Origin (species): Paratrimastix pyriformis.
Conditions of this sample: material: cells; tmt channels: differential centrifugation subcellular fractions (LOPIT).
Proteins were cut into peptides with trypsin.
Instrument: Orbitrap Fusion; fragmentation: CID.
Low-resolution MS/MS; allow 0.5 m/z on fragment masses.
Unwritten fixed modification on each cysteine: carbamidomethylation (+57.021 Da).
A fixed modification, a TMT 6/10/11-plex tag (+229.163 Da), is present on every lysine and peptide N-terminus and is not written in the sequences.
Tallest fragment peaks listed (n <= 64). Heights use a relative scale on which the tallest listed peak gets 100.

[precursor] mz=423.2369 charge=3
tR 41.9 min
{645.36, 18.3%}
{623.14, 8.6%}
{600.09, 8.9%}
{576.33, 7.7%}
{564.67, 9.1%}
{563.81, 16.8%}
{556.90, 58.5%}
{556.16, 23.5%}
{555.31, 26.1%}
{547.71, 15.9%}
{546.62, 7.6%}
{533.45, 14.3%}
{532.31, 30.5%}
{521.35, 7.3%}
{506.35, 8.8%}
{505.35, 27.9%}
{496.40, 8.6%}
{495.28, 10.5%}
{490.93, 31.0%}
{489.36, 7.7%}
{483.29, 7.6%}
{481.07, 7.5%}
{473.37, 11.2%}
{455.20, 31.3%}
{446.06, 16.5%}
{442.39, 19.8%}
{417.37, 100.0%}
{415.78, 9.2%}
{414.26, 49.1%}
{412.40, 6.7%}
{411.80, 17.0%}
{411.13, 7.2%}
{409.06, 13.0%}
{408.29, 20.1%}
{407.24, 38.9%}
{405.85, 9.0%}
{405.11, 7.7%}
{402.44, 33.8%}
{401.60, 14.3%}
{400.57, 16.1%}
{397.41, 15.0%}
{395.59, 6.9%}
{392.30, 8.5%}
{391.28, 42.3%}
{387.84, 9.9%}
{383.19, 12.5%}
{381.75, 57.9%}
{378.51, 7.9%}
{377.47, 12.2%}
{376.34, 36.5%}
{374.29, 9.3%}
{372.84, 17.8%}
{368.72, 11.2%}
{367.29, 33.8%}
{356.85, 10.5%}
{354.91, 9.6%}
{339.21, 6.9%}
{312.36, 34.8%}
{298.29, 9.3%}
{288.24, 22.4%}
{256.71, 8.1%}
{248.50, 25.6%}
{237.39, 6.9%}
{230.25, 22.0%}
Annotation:
mz,ion
288.24,y2 +LR
532.31,y4 +DE
645.36,y5 +I
367.29,b1 +H
495.28,b2 +Q
312.36,b3 2+ +Q
368.72,b4 2+ +I
490.93,b6 2+ +DE
339.21,a1
533.45,y4 M+1
Potential peptides:
- HQQIDELR 0.98
PTMs: only the fixed ones
Elemental formula: C51[13C]4H91N16[15N]O17
Calculated mass: 1266.6883 Da
From protein: Uncharacterized protein (PAPYR_3203, A0ABQ8UN09)
Protein's organism: Paratrimastix pyriformis
Residues the ladder does not order: D5-E6, L7-R8